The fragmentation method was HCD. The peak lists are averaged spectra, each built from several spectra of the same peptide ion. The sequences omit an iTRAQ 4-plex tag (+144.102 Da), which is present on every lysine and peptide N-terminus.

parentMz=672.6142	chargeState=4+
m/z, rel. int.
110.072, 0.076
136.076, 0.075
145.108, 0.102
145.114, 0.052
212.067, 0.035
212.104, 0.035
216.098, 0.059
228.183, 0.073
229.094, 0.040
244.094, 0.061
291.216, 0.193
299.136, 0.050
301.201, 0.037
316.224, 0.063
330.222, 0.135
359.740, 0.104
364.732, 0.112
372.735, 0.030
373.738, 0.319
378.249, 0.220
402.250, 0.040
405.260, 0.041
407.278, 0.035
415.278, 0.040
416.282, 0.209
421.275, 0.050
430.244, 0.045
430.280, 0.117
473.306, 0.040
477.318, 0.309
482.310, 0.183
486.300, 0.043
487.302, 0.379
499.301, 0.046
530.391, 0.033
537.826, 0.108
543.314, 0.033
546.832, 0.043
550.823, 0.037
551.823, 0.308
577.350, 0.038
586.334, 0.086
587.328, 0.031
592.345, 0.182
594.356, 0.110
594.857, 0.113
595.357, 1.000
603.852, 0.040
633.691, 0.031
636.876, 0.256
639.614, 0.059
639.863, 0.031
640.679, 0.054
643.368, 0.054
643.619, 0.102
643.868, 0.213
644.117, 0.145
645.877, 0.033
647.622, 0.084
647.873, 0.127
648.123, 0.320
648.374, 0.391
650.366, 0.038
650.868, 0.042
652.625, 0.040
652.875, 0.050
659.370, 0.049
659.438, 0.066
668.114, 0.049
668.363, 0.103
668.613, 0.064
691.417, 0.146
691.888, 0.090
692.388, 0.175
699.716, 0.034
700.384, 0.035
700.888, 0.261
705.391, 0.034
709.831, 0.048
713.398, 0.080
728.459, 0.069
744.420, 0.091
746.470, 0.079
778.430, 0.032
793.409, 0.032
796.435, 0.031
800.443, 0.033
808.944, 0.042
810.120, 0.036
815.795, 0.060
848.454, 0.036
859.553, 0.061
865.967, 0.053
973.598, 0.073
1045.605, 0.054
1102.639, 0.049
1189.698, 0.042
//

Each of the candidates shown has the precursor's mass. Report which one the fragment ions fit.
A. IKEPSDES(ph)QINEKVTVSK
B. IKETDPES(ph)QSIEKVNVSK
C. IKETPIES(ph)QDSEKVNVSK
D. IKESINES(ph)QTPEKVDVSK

The answer is D.

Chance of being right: 90%
Other possibilities: IKESINESQT(ph)PEKVDVSK (prob. 10%)
Fragment matches for the leading candidate: 145.108: cleaved tag, 216.098: internal NE-CO, 244.094: internal NE, 291.216: y1, 330.222: b3++, 364.732: b4-H2O++, 373.738: b4++, 378.249: y2, 402.250: internal KE, 421.275: b5-H2O++, 430.280: b5++, 473.306: y6-H2O++, 477.318: y3, 482.310: y6++, 487.302: b6++, 499.301: internal PEK, 530.391: b2, 537.826: y7-H2O++, 543.314: b7-NH3++, 546.832: y7++, 551.823: b7++, 586.334: b8-H3PO4++, 592.345: y4, 595.357: y8++, 636.876: y9-H2O++, 645.877: y9++, 648.123: parent-H3PO4++++, 648.374: parent-H3PO4++++ iso1, 650.366: b9-H3PO4++, 650.868: b9-H3PO4++ iso1, 659.438: b3, 668.114: parent-H2O++++, 668.363: parent-NH3++++, 668.613: parent-NH3++++ iso1, 691.417: y5, 700.888: b10-H3PO4++, 713.398: internal PEKVD, 728.459: b4-H2O, 744.420: y11-H3PO4++, 746.470: b4, 793.409: y11++, 808.944: y12-H3PO4++, 859.553: b5, 865.967: y13-H3PO4++, 973.598: b6, 1102.639: b7, 1189.698: y8